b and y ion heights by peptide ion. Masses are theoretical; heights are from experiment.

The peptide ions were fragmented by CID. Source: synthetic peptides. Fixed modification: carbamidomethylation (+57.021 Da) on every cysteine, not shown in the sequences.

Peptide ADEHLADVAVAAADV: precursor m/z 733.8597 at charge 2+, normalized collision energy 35
m=233.113 h=4 y2
m=304.150 h=6 y3
m=375.187 h=9 y4
m=446.225 h=21 y5
m=461.717 h=2 b9(2+)
m=511.251 h=10 b10(2+)
m=545.293 h=9 y6
m=546.770 h=43 b11(2+)
m=566.257 h=3 b5
m=582.288 h=82 b12(2+)
m=616.330 h=14 y7
m=617.807 h=39 b13(2+)
m=637.294 h=5 b6
m=640.828 h=2 y13(2+)
m=675.320 h=100 b14(2+)
m=715.398 h=7 y8
m=752.321 h=5 b7
m=830.425 h=2 y9
m=851.389 h=29 b8
m=922.427 h=26 b9
m=1021.495 h=74 b10
m=1092.532 h=31 b11
m=1163.569 h=23 b12
m=1234.606 h=7 b13
m=1349.633 h=2 b14

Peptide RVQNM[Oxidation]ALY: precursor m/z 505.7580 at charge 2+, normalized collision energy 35
m=182.081 h=27 y1
m=295.165 h=6 y2
m=358.679 h=22 b6(2+)
m=366.202 h=3 y3
m=384.235 h=4 b3
m=415.221 h=100 b7(2+)
m=498.278 h=1 b4
m=627.281 h=2 y5
m=645.314 h=3 b5
m=716.351 h=27 b6
m=829.435 h=70 b7

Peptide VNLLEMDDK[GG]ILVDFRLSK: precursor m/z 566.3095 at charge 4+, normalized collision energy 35
m=214.119 h=8 b2
m=234.145 h=1 y2
m=325.703 h=22 y5(2+)
m=327.203 h=5 b3
m=383.216 h=2 y6(2+)
m=432.751 h=12 y7(2+)
m=440.287 h=1 b4
m=444.938 h=3 y10(3+)
m=483.280 h=5 y11(3+)
m=489.293 h=37 y8(2+)
m=503.330 h=2 y4
m=521.623 h=4 y12(3+)
m=545.835 h=6 y9(2+)
m=608.317 h=15 y14(3+)
m=646.012 h=21 y15(3+)
m=650.398 h=16 y5
m=666.904 h=1 y10(2+)
m=677.031 h=1 b16(3+)
m=683.706 h=100 y16(3+)
m=700.370 h=2 b6
m=706.042 h=1 b17(3+)
m=721.721 h=22 y17(3+)
m=724.417 h=3 y11(2+)
m=765.425 h=28 y6
m=781.930 h=3 y12(2+)
m=806.916 h=1 b13(2+)
m=847.451 h=9 y13(2+)
m=864.494 h=14 y7
m=911.972 h=11 y14(2+)
m=968.514 h=5 y15(2+)
m=977.578 h=4 y8

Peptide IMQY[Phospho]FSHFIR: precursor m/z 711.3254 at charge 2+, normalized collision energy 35
m=245.132 h=5 b2
m=288.203 h=9 y2
m=373.190 h=7 b3
m=403.719 h=1 y6(2+)
m=435.271 h=35 y3
m=494.193 h=5 b7(2+)
m=525.234 h=9 y7(2+)
m=567.728 h=4 b8(2+)
m=572.330 h=33 y4
m=589.263 h=73 y8(2+)
m=616.220 h=16 b4
m=624.270 h=6 b9(2+)
m=654.783 h=100 y9(2+)
m=659.362 h=41 y5
m=763.288 h=6 b5
m=806.431 h=34 y6
m=850.320 h=6 b6
m=987.379 h=18 b7
m=1049.460 h=44 y7
m=1134.448 h=9 b8
m=1177.519 h=16 y8
m=1247.532 h=19 b9

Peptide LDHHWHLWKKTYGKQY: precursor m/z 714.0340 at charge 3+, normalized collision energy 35
m=310.140 h=13 y2
m=366.177 h=6 b3
m=413.691 h=2 b6(2+)
m=438.235 h=4 y3
m=444.235 h=4 y7(2+)
m=470.233 h=6 b7(2+)
m=495.256 h=13 y4
m=503.236 h=9 b4
m=508.282 h=6 y8(2+)
m=563.273 h=15 b8(2+)
m=601.322 h=23 y9(2+)
m=627.320 h=23 b9(2+)
m=658.320 h=34 y5
m=689.315 h=9 b5
m=691.367 h=51 b10(2+)
m=726.393 h=11 y11(2+)
m=741.891 h=9 b11(2+)
m=759.367 h=28 y6
m=819.433 h=64 y12(2+)
m=823.423 h=15 b12(2+)
m=826.374 h=13 b6
m=851.934 h=9 b13(2+)
m=887.462 h=64 y7
m=915.981 h=100 b14(2+)
m=939.458 h=21 b7
m=956.492 h=11 y14(2+)
m=980.010 h=23 b15(2+)
m=1014.005 h=6 y15(2+)
m=1015.557 h=17 y8
m=1125.538 h=6 b8
m=1201.636 h=11 y9
m=1253.633 h=4 b9

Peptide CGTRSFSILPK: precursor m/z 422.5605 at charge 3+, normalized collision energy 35
m=147.113 h=16 y1
m=218.059 h=11 b2
m=235.670 h=16 y4(2+)
m=238.108 h=5 b4(2+)
m=244.166 h=47 y2
m=279.186 h=16 y5(2+)
m=319.107 h=11 b3
m=352.721 h=5 y6(2+)
m=355.158 h=26 b6(2+)
m=357.250 h=58 y3
m=396.237 h=11 y7(2+)
m=398.674 h=32 b7(2+)
m=455.216 h=21 b8(2+)
m=470.334 h=37 y4
m=474.287 h=26 y8(2+)
m=475.208 h=5 b4
m=511.758 h=32 b9(2+)
m=524.811 h=100 y9(2+)
m=553.322 h=42 y10(2+)
m=557.366 h=84 y5
m=560.284 h=21 b10(2+)
m=562.240 h=5 b5
m=709.309 h=11 b6
m=796.341 h=5 b7
m=909.425 h=21 b8

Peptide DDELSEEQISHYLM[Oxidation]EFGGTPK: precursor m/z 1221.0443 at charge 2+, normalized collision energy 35
m=459.256 h=14 y5
m=606.325 h=21 y6
m=735.367 h=14 y7
m=818.305 h=36 b7
m=876.917 h=21 y15(2+)
m=882.403 h=14 y8
m=918.386 h=7 b15(2+)
m=941.438 h=14 y16(2+)
m=946.364 h=14 b8
m=984.954 h=29 y17(2+)
m=995.487 h=29 y9
m=1041.496 h=43 y18(2+)
m=1059.448 h=21 b9
m=1106.017 h=93 y19(2+)
m=1146.480 h=14 b10
m=1158.550 h=43 y10
m=1163.531 h=93 y20(2+)
m=1283.539 h=21 b11
m=1295.609 h=36 y11
m=1382.641 h=100 y12
m=1446.602 h=36 b12
m=1495.725 h=29 y13
m=1559.686 h=50 b13
m=1623.784 h=21 y14
m=1706.721 h=14 b14
m=1752.826 h=14 y15
m=1835.764 h=21 b15
m=1982.832 h=14 b16

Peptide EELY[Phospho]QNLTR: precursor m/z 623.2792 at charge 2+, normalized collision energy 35
m=259.092 h=4 b2
m=276.167 h=43 y2
m=316.180 h=1 y5(2+)
m=372.177 h=5 b3
m=389.251 h=20 y3
m=437.695 h=3 y6(2+)
m=494.237 h=100 y7(2+)
m=503.294 h=35 y4
m=615.206 h=9 b4
m=631.352 h=42 y5
m=743.265 h=3 b5
m=857.308 h=8 b6
m=874.382 h=42 y6
m=970.392 h=5 b7
m=987.466 h=14 y7
m=1071.439 h=3 b8
m=1116.509 h=2 y8

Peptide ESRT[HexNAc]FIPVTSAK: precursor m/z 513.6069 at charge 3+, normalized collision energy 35
m=187.095 h=5 b3(2+)
m=203.618 h=100 y4(2+)
m=217.082 h=1 b2
m=301.679 h=53 y6(2+)
m=358.221 h=7 y7(2+)
m=406.230 h=5 y4
m=412.693 h=7 b5(2+)
m=469.235 h=20 b6(2+)
m=505.298 h=17 y5
m=602.351 h=95 y6
m=617.819 h=5 b9(2+)
m=661.869 h=2 y10(2+)
m=715.435 h=8 y7
m=824.378 h=4 b5
m=862.503 h=1 y8
m=937.463 h=10 b6

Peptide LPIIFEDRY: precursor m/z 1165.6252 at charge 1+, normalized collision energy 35
m=338.182 h=34 y2
m=437.312 h=9 b4
m=453.209 h=33 y3
m=582.252 h=7 y4
m=584.381 h=5 b5
m=713.423 h=12 b6
m=729.320 h=10 y5
m=828.450 h=19 b7
m=842.404 h=18 y6
m=955.488 h=44 y7
m=984.551 h=100 b8
m=1052.541 h=6 y8

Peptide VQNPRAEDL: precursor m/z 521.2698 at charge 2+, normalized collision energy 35
m=228.134 h=32 b2
m=247.129 h=5 y2
m=342.177 h=15 b3
m=398.209 h=5 b7(2+)
m=407.706 h=3 y7(2+)
m=439.230 h=1 b4
m=447.209 h=5 y4
m=455.723 h=42 b8(2+)
m=471.736 h=16 y8(2+)
m=595.331 h=2 b5
m=666.368 h=2 b6
m=700.362 h=45 y6
m=795.411 h=11 b7
m=814.405 h=100 y7
m=910.438 h=4 b8
m=942.464 h=2 y8

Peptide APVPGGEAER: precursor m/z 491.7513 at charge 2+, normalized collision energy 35
m=169.097 h=7 b2
m=175.119 h=2 y1
m=268.166 h=16 b3
m=358.172 h=28 y7(2+)
m=375.199 h=2 y3
m=407.706 h=17 y8(2+)
m=456.233 h=4 y9(2+)
m=479.261 h=2 b6
m=561.263 h=1 y5
m=618.284 h=4 y6
m=715.337 h=100 y7
m=808.384 h=1 b9
m=814.405 h=6 y8

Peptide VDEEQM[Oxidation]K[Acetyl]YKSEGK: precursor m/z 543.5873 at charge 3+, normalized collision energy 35
m=204.134 h=4 y2
m=215.103 h=11 b2
m=274.656 h=1 y5(2+)
m=344.145 h=2 b3
m=356.187 h=1 y6(2+)
m=420.209 h=2 y4
m=441.240 h=3 y7(2+)
m=473.188 h=3 b4
m=514.758 h=11 y8(2+)
m=578.787 h=19 y9(2+)
m=601.246 h=1 b5
m=643.308 h=22 y10(2+)
m=707.830 h=100 y11(2+)
m=713.314 h=4 b11(2+)
m=748.282 h=1 b6
m=765.343 h=68 y12(2+)